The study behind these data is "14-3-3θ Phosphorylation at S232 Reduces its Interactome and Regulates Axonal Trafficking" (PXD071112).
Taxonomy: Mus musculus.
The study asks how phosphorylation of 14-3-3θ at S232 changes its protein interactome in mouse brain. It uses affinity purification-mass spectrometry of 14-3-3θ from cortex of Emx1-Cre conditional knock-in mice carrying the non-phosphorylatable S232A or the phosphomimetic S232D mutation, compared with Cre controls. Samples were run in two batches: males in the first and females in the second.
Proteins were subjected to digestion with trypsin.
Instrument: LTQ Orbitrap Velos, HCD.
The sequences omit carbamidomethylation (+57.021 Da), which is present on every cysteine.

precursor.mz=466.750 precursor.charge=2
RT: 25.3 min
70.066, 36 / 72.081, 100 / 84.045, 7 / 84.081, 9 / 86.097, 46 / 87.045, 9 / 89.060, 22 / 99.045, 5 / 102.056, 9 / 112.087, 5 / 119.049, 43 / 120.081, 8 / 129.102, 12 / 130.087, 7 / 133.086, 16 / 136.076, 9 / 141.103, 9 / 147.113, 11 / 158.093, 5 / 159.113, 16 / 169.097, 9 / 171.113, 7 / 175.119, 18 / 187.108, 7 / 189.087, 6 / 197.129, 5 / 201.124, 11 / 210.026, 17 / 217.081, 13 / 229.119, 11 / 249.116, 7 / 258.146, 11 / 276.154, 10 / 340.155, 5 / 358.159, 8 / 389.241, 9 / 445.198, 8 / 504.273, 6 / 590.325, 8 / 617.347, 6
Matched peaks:
| m/z | ion |
|---|---|
| 72.08 | imm(V) |
| 84.05 | imm(E-18) |
| 84.08 | imm(K-17) |
| 86.10 | imm(L/I) |
| 102.06 | imm(E) |
| 129.10 | y1-18 |
| 130.09 | y1-17 |
| 147.11 | y1 |
| 159.11 | a2 |
| 169.10 | b2-18 |
| 187.11 | b2 |
| 189.09 | int(SE-28) |
| 201.12 | int(LD-28) |
| 217.08 | int(SE) |
| 229.12 | int(LD) |
| 258.15 | y2-18 |
| 276.15 | y2 |
| 358.16 | int(ELD) |
| 389.24 | y3 |
| 504.27 | y4 |
| 617.35 | y5 |
Plausible peptides:
* VSELDLEK | 0.99
Modified residues: none | Monoisotopic mass: 931.4862 Da | Share of listed intensity explained: 57% | Backbone bonds with an ion: 6 of 7 | Residues whose order the peaks leave open: V1-S2